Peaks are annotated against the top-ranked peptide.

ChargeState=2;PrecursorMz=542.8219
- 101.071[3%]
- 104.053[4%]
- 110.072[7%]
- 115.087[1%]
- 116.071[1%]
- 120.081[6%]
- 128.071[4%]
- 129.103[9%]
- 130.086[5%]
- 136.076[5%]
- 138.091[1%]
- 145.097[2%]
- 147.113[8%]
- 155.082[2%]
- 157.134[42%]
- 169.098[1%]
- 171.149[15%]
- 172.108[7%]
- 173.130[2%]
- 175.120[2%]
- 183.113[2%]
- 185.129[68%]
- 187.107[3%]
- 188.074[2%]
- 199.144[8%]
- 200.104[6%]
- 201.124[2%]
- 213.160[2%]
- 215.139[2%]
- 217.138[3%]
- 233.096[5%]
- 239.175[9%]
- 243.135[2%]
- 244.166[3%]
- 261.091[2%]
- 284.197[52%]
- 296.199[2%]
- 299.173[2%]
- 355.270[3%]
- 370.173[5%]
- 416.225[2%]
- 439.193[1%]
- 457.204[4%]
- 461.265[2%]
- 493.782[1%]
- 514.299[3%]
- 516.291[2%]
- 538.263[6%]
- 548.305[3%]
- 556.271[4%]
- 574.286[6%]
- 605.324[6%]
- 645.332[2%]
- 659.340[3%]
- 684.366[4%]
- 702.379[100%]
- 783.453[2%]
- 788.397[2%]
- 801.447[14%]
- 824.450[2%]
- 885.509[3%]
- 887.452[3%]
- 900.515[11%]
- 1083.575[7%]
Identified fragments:
mz,ion
147.11,y1
548.31,y5
605.32,y6
702.38,y7
801.45,y8
900.52,y9
185.13,b2
284.20,b3
129.10,y1-H2O
130.09,y1-NH3
684.37,y7-H2O
157.13,a2
155.08,PG internal
169.10,SV-H2O internal
171.15,VV-CO internal
187.11,SV internal
199.14,VV internal
213.16,IV internal
296.20,VVP internal
370.17,PGSQ internal
457.20,PGSQS internal
556.27,PGSQSV internal
101.07,imm Q
Assignment: AIVVPGSQSVK (almost certain)
Modified residues: none
Intensity explained: 74%
Bond coverage: 6 of 10
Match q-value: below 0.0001
Species: Bacillus subtilis
Precursor neutral mass: 1083.629 Da
Order taken from the database: A1-I2, S7-V10

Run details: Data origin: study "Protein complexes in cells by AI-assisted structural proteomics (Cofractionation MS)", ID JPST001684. This one is from Bacillus subtilis subsp. subtilis str. 168. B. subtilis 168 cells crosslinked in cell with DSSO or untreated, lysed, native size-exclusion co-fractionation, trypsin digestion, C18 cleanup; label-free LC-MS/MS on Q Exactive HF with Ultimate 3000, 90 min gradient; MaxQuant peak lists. Sample conditions: strain: 168. Proteolysis was carried out with trypsin.